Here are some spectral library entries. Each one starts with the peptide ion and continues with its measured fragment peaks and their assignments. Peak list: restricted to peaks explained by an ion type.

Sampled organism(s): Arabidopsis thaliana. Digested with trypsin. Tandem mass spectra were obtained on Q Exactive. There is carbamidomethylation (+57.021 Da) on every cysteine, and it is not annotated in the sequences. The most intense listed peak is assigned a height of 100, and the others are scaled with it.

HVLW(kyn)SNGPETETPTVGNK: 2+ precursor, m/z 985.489
Masse 318.1814, Int. 13 [y(3)]
Masse 332.2126, Int. 15 [b(3)-H2O]
Masse 350.2144, Int. 8 [b(3)]
Masse 417.2465, Int. 6 [y(4)]
Masse 518.2934, Int. 2 [y(5)]
Masse 540.2969, Int. 8 [b(4)]
Masse 598.3259, Int. 4 [y(6)-NH3]
Masse 609.3162, Int. 2 [b(5)-H2O]
Masse 615.3489, Int. 34 [y(6)]
Masse 627.3302, Int. 3 [b(5)]
Masse 716.4021, Int. 11 [y(7)]
Masse 723.3576, Int. 5 [b(6)-H2O]
Masse 741.3698, Int. 7 [b(6)]
Masse 798.3947, Int. 6 [b(7)]
Masse 845.4357, Int. 5 [y(8)]
Masse 912.4372, Int. 3 [b(17) 2+]
Masse 946.4868, Int. 6 [y(9)]
Masse 976.4771, Int. 32 [parent-H2O 2+]
Masse 1024.4824, Int. 6 [b(9)]
Masse 1172.5846, Int. 18 [y(11)]
Masse 1229.6053, Int. 25 [y(12)]
Masse 1254.5712, Int. 16 [b(11)]
Masse 1326.6321, Int. 10 [y(13)-NH3]
Masse 1337.6193, Int. 19 [b(12)-H2O]
Masse 1343.6497, Int. 21 [y(13)]
Masse 1355.6324, Int. 38 [b(12)]
Masse 1412.6667, Int. 9 [y(14)-H2O]
Masse 1430.6793, Int. 33 [y(14)]
Masse 1553.7480, Int. 13 [b(14)]
Masse 1603.7250, Int. 16 [y(15)-NH3]
Masse 1620.7578, Int. 26 [y(15)]
Masse 1652.7863, Int. 17 [b(15)]
Masse 1715.8134, Int. 15 [y(16)-H2O]
Masse 1733.8386, Int. 100 [y(16)]
Estimated confidence: probable